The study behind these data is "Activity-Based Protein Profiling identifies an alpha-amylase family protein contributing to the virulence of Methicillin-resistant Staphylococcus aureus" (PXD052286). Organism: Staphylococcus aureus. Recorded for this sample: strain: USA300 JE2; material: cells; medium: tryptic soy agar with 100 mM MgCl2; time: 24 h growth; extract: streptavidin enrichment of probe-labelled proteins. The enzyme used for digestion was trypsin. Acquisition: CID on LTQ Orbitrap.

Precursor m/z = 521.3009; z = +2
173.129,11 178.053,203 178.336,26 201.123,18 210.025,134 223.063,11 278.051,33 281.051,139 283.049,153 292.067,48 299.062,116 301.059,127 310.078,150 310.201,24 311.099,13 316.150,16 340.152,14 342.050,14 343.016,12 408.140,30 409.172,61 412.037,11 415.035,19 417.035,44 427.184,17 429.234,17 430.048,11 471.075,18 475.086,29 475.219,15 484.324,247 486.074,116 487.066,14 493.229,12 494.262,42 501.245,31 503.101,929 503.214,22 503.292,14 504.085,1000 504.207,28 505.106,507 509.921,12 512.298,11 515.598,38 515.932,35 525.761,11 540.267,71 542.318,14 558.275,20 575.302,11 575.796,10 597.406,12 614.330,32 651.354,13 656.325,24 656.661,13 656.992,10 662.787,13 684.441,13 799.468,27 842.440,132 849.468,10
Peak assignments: y4 484.32 | y5 597.41 | y6 684.44 | y7 799.47 | b5 558.28 | b3-H2O 340.15 | b4-H2O 427.18 | b5-H2O 540.27 | b8-H2O 849.47 | p-H2O 2+ 512.30
Ranking:
1. EIDSIPIVR [0.90]
Modifications: none
Formula: C46H80N12O15
Mass error: +0.6 ppm
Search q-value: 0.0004
Neutral mass: 1040.587 Da
Residues the ladder does not order: E1-I2, P6-R9